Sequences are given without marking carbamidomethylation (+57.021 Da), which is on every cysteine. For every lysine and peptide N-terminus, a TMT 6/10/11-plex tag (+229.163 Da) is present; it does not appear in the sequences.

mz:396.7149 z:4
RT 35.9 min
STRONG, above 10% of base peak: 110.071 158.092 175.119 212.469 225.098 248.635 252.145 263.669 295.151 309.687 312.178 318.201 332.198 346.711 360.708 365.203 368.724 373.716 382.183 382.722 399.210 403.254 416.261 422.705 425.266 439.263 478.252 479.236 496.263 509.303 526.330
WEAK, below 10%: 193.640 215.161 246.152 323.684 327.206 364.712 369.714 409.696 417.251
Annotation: y1 +R at 175.12, y2 +H at 312.18, y3 +S at 399.21, y4 +P at 496.26, y4^2+ at 248.64, b1^2+ +R at 193.64, y1-NH3 at 158.09, y2-NH3 at 295.15, y3-NH3 at 382.18, y4-H2O at 478.25, y4-NH3 at 479.24, b3-H3PO4 at 526.33, b3-H3PO4^2+ at 263.67, b4-H3PO4^2+ at 332.20, b5-H3PO4^2+ at 382.72, b5-H2O^2+ at 422.71, b6-H3PO4^2+ at 439.26, int SH at 225.10, imm. H at 110.07
Best match: RAS[Phospho]HTLLPSHR
Probability correct: 98%
Chemical formula: C62[13C]4H112N22[15N]O20P | Monoisotopic mass: 1582.8296 Da | Precursor mass error: +0.6 ppm | Explained intensity: 60% | Protein's organism: Homo sapiens | Precursor neutral mass: 1582.830 Da | Order not shown by the fragments: A2-L7

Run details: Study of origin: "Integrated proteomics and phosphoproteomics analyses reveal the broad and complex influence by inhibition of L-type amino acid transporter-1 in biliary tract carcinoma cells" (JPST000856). The specimen is from Homo sapiens. The sample: strain: HuCCT1; material: biliary tract cancer cells; extract: IMAC phosphopeptide enrichment. Enzyme: trypsin. Spectrometer: Q Exactive.